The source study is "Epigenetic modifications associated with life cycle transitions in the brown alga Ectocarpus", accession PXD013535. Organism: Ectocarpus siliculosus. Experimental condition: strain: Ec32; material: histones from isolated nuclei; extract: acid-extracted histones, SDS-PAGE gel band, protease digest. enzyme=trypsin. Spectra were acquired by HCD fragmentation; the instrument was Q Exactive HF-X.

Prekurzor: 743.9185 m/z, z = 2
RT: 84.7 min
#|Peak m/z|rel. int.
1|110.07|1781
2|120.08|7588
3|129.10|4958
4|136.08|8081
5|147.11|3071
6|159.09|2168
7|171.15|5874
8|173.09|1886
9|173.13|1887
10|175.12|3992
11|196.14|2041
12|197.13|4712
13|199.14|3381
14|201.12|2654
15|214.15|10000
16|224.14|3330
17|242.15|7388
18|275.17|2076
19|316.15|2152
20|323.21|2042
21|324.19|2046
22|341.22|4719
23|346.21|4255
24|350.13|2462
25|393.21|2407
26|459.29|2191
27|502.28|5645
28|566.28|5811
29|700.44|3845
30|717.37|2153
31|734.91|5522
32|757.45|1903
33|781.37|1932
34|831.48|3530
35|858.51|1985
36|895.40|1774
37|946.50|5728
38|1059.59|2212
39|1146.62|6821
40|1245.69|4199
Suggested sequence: QLVSLDMGALIAGAK - 99%
Calculated monoisotopic mass: 1485.8225 Da | Precursor error: -0.0 ppm | Bonds covered: 10 of 14 | From protein: ATPase (Esi_0017_0095, D7FMK6) | Observed mass: 1485.822 Da | Order not shown by the fragments: Q1-L2, G8-L10, G13-A14
Fragment annotation: y_1-18 129.10; y_1 147.11; y_2-17 201.12; a_2 214.15; b_2-18 224.14; b_2 242.15; y_3 275.17; internal-SLD 316.15; b_3-18 323.21; b_3-17 324.19; b_3 341.22; y_4 346.21; y_5 459.29; y_8 700.44; parent-18(2+) 734.91; y_9 831.48; y_10 946.50; y_11 1059.59; y_12 1146.62; y_13 1245.69